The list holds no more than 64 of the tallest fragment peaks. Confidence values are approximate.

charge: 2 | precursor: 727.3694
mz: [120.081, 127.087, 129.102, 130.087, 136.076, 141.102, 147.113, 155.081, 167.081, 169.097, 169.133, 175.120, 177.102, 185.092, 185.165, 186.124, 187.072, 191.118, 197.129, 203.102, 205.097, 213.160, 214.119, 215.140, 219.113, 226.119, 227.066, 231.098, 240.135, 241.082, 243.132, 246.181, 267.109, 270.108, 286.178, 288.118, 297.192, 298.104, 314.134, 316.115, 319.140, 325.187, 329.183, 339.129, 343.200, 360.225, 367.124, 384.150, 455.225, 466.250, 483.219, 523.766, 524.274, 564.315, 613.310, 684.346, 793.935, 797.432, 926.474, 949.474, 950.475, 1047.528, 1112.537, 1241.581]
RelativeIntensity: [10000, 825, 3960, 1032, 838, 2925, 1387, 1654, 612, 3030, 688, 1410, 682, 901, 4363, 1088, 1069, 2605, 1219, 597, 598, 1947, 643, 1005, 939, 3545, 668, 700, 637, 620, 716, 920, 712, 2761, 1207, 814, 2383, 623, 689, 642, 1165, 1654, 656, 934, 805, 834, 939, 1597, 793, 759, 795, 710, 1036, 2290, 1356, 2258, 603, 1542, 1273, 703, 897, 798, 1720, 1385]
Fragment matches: y1+ +R at 175.120, y4+ +FYQ at 613.310, y5+ +A at 684.346, y6+ +L at 797.432, y7+ +E at 926.474, y9+ +GE at 1112.537, y10+ +E at 1241.581, b2+ +VL at 213.160, y7-NH3++ at 455.225, a2+ at 185.165, int. EGE-H2O at 298.104, int. EGE at 316.115, Imm-F at 120.081, Imm-Y at 136.076
Best candidate: VLEGEELAFYQR
Match confidence: 99%
Lower-ranked matches: none
Modifications: none | Formula: C66H100N16O21 | Monoisotopic mass: 1452.7249 Da | Precursor error: -0.4 ppm | Protein: 40S ribosomal protein S8 (AA0117_g7983, A0A177E1U9) | Position in protein: 187-198 | Measured neutral mass: 1452.724 Da

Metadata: The sample: organism: Alternaria alternata; material: resting conidia. The proteins underwent trypsin digestion. The instrument in this experiment was Q Exactive.